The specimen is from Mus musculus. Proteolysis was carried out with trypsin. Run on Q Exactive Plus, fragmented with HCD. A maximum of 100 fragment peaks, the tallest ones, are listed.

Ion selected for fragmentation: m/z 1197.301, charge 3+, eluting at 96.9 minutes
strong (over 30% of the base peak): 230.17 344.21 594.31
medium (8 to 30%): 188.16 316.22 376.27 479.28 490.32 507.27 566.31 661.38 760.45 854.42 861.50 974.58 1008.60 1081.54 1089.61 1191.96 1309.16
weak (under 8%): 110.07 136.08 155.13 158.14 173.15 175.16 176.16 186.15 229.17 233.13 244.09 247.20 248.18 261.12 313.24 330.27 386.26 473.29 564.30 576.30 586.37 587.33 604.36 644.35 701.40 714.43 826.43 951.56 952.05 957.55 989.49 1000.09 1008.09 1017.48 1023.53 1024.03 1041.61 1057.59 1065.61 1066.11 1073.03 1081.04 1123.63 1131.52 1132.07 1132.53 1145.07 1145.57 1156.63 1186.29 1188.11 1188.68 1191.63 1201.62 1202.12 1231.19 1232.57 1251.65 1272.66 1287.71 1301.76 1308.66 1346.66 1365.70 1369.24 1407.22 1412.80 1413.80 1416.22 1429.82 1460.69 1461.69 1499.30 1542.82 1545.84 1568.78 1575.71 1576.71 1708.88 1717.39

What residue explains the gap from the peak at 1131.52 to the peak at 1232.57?
For a gap of 101.05, the match is threonine (T), with residue mass 101.05.

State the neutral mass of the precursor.
3588.881 Da, calculated as (m/z − 1.00728) × 3.

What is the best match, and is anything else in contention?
{"[+229.1629]-NYSPYYNTIDDLK[+229.1629]DQIVDLTVGNNK[+229.1629]": "99%"}

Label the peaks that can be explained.
imm. Y: 136.08
whole tag: 230.17
PY-CO internal: 233.13
DQ internal: 244.09
PY internal: 261.12
a(1): 316.22
b(1): 344.21
y(1): 376.27
y(2)-NH3: 473.29
a(2): 479.28
y(2): 490.32
b(2): 507.27
a(3): 566.31
b(3)-H2O: 576.30
DLK[+229.1629] internal: 586.37
y(3)-NH3: 587.33
b(3): 594.31
y(3): 604.36
y(4)-NH3: 644.35
y(4): 661.38
DDLK[+229.1629] internal: 701.40
LK[+229.1629]DQ internal: 714.43
y(5): 760.45
a(5): 826.43
b(5): 854.42
y(6): 861.50
y(13) 2+: 951.56
y(13) 2+ isotope: 952.05
y(7)-NH3: 957.55
y(7): 974.58
a(6): 989.49
y(14) 2+: 1008.09
y(14) 2+ isotope: 1008.60
b(6): 1017.48
b(13) 2+: 1023.53
b(13) 2+ isotope: 1024.03
y(15) 2+: 1065.61
y(15) 2+ isotope: 1066.11
b(14) 2+: 1081.04
b(14) 2+ isotope: 1081.54
y(8): 1089.61
b(7): 1131.52
b(7) isotope: 1132.53
b(15) 2+: 1145.07
y(9): 1188.68
precursor-NH3 3+: 1191.63
b(16) 2+: 1201.62
b(8): 1232.57
y(10): 1301.76
b(18) 2+: 1308.66
b(20)-NH3 2+: 1407.22
y(11)-NH3: 1412.80
y(11)-NH3 isotope: 1413.80
y(11): 1429.82
b(10): 1460.69
b(10) isotope: 1461.69
b(11): 1575.71
b(11) isotope: 1576.71

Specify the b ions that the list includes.
b1, b2, b3, b5, b6, b7, b8, b10, b11, b13, b14, b15, b16 and b18.